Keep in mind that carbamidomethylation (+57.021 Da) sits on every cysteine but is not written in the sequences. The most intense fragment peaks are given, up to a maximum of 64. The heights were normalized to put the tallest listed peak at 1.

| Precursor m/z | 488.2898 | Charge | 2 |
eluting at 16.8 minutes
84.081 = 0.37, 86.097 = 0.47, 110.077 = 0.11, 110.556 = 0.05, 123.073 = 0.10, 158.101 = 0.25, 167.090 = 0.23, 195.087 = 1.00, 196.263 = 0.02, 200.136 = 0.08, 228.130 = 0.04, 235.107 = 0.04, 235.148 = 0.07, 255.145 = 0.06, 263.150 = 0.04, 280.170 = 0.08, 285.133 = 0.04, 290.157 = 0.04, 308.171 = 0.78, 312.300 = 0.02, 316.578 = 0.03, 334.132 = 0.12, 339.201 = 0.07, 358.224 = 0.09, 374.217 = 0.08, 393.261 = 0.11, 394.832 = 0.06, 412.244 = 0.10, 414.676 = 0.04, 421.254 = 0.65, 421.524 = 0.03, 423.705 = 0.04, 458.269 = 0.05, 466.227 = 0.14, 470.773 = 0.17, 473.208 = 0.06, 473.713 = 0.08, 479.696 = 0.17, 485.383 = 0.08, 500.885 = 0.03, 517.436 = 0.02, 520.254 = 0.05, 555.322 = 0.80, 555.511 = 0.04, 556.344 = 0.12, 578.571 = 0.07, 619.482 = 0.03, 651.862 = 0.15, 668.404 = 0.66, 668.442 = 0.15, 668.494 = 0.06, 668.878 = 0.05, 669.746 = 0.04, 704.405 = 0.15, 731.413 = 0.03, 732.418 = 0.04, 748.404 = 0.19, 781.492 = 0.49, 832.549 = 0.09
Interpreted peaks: 458.269 = y4; 555.322 = y5 +P; 668.404 = y6 +L; 781.492 = y7 +L; 195.087 = b2 +GH; 308.171 = b3 +L; 421.254 = b4 +L; 704.405 = b7 +PSV; 255.145 = y2-NH3; 290.157 = b3-H2O; 167.090 = a2; 393.261 = a4; 86.097 = L/I immonium
Rank 1: GHLLPSVPR, near certain, 99%
PTMs: none | Formula: C44H74N14O11 | Bond coverage: 5 of 8 | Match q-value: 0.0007 | Order not shown by the fragments: G1-H2, S6-V7, P8-R9

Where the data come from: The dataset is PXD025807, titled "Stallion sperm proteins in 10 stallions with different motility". The sample was sourced from Equus caballus. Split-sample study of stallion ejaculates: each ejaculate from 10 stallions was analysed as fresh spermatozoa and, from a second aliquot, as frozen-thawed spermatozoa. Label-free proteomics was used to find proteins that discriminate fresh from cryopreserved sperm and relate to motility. Sample conditions: material: spermatozoa; method: reversed-phase UHPLC, positive ESI, Q-TOF, auto MS/MS, label-free. The sample was digested using trypsin. Fragmentation method: CID.